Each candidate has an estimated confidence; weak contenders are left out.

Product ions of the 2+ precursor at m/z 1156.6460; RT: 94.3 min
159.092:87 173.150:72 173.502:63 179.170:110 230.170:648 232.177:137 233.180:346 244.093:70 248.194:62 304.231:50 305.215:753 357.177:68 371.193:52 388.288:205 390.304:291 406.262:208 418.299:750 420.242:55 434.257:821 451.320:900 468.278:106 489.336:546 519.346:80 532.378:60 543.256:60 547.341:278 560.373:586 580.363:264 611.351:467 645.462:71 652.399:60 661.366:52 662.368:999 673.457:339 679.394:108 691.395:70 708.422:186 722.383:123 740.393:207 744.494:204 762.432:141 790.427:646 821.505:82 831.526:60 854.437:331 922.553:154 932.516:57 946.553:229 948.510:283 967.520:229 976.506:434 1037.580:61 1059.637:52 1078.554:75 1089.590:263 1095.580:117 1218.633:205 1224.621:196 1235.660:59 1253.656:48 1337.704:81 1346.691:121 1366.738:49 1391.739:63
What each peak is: y1 = 451.320 | whole tag = 305.215 | b1 = 418.299 | b3 = 560.373 | b2 = 489.336 | b4 = 673.457 | a1 = 390.304 | y2 = 580.363 | b7 = 946.553 | b5 = 744.494 | y3 = 708.422 | y5 = 922.553 | y4 = 821.505 | a4 = 645.462 | y3-NH3 = 691.395 | y6 = 1037.580 | b6 = 831.526 | a3 = 532.378 | int LQE = 371.193 | b8 = 1059.637 | y9 = 1366.738 | y8 = 1253.656
Top candidate: (tmtpro)-LAALASDLSEDTLQEK(tmtpro)
Confidence: 99%
Share of listed intensity explained: 40%
Cleavages seen: 14 of 15
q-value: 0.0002
Residues whose order the peaks leave open: S9-E10

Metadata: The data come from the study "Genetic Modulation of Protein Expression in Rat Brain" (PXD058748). The specimen is from Rattus norvegicus. Conditions of this sample: material: whole brain. Proteolysis was carried out with trypsin. Run on Orbitrap Fusion, fragmented with HCD.